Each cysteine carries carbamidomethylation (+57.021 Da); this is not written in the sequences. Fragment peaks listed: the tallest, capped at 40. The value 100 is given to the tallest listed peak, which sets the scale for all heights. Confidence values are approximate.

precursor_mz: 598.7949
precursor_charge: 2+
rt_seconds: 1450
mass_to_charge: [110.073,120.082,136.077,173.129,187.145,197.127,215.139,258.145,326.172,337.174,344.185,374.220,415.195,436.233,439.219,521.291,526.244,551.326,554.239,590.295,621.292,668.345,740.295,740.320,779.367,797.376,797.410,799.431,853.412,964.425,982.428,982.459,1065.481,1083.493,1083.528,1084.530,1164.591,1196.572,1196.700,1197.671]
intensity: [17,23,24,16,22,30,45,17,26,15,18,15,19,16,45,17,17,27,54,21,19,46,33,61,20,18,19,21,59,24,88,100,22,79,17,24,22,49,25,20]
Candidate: ITELWDYEK
Assignment confidence: 99%
Mods: none | Elemental formula: C56H81N11O18 | Theoretical neutral mass: 1195.5761 Da | Backbone bonds with an ion: 6 of 8 | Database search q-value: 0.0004 | Precursor neutral mass: 1195.575 Da
Fragment matches:
* 136.077 = imm Y
* 187.145 = a2
* 197.127 = b2-H2O
* 215.139 = b2
* 258.145 = y2-H2O
* 326.172 = b3-H2O
* 344.185 = b3
* 415.195 = internal LWD
* 439.219 = y3
* 554.239 = y4
* 740.320 = y5
* 853.412 = y6
* 964.425 = y7-H2O
* 982.459 = y7
* 1065.481 = y8-H2O
* 1083.493 = y8

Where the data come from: Sample species: Taenia hydatigena. Peptides were generated by digestion with trypsin. Run on TripleTOF 5600.